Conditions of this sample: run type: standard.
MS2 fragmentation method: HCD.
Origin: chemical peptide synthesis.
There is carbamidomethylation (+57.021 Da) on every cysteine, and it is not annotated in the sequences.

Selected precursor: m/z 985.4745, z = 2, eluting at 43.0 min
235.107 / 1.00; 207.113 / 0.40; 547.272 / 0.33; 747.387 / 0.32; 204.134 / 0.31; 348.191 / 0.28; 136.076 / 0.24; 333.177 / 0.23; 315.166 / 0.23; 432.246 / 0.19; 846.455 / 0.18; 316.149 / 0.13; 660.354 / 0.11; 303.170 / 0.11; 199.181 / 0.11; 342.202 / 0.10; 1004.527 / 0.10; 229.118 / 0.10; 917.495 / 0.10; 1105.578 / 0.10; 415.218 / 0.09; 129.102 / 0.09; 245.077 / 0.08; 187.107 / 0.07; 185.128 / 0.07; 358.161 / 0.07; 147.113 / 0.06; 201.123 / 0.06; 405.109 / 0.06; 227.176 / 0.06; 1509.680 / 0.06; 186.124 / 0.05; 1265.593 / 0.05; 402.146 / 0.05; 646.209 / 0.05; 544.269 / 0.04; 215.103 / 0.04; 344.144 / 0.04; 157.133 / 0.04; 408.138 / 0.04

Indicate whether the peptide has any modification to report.
Negative.

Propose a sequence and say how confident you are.
1. YALLDECTSAVSIDVEGK [99%]

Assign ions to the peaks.
129.102 [y1-H2O], 136.076 [Y immonium], 147.113 [y1], 157.133 [internal-AL-CO], 185.128 [internal-AL], 186.124 [y2-H2O], 187.107 [y2-NH3], 199.181 [internal-LL-CO], 201.123 [internal-SI], 204.134 [y2], 207.113 [a2], 215.103 [internal-DV], 227.176 [internal-LL], 229.118 [internal-LD], 235.107 [b2], 245.077 [internal-DE], 315.166 [y3-H2O], 316.149 [y3-NH3], 333.177 [y3], 342.202 [internal-LLD], 344.144 [internal-DVE], 348.191 [b3], 358.161 [internal-LDE], 405.109 [internal-DEC], 415.218 [y4-NH3], 432.246 [y4], 547.272 [y5], 660.354 [y6], 747.387 [y7], 846.455 [y8], 917.495 [y9], 1004.527 [y10], 1105.578 [y11], 1265.593 [y12], 1509.680 [y14]

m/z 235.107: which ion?
At m/z 235.107 the ion is b2, which denotes the first 2 residues (YA), charge 1+.